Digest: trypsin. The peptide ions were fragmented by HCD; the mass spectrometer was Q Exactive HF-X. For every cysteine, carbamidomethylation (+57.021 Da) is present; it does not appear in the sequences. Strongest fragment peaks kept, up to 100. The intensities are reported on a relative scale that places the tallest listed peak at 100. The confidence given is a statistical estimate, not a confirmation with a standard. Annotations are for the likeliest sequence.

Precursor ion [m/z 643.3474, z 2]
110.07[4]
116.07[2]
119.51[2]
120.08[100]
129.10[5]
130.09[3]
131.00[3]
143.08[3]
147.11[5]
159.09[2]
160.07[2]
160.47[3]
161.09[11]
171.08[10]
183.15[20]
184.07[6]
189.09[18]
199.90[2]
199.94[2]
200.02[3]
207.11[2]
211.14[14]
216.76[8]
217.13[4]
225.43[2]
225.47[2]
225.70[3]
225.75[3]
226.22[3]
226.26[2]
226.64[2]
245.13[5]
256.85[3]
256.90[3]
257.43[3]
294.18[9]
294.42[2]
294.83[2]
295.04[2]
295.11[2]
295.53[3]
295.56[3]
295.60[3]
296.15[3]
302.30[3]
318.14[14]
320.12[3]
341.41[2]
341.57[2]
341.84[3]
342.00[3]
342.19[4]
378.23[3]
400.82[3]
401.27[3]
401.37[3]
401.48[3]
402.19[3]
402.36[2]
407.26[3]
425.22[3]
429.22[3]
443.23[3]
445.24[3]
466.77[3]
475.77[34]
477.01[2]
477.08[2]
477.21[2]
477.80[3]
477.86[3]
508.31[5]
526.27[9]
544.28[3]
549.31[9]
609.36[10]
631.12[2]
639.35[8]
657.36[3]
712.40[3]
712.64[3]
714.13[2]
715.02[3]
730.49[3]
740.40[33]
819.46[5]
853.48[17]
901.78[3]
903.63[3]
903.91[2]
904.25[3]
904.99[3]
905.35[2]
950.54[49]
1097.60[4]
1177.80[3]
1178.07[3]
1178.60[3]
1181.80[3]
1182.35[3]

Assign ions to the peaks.
147.11: y(1) +K, 294.18: y(2) +F, 407.26: y(3) +I, 508.31: y(4) +T, 609.36: y(5) +T, 740.40: y(6) +M, 853.48: y(7) +I, 950.54: y(8) +P, 475.77: y(8)²⁺, 1097.60: y(9) +F, 549.31: y(9)²⁺, 189.09: b(2) +TS, 129.10: y(1)-H2O, 130.09: y(1)-NH3, 466.77: y(8)-H2O²⁺, 171.08: b(2)-H2O, 318.14: b(3)-H2O, 161.09: a(2), 183.15: internal-PI-CO, 211.14: internal-PI, 217.13: internal-FP-CO, 245.13: internal-FP, 342.19: internal-PIM, 443.23: internal-PIMT, 445.24: internal-SFPI, 544.28: internal-PIMTT, 657.36: internal-PIMTTI, 120.08: F immonium

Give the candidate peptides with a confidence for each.
TSFPIMTTIFK
Assignment confidence: 0.99

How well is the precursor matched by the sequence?
The mass error is +1.1 ppm, as the calculated m/z is 643.3467.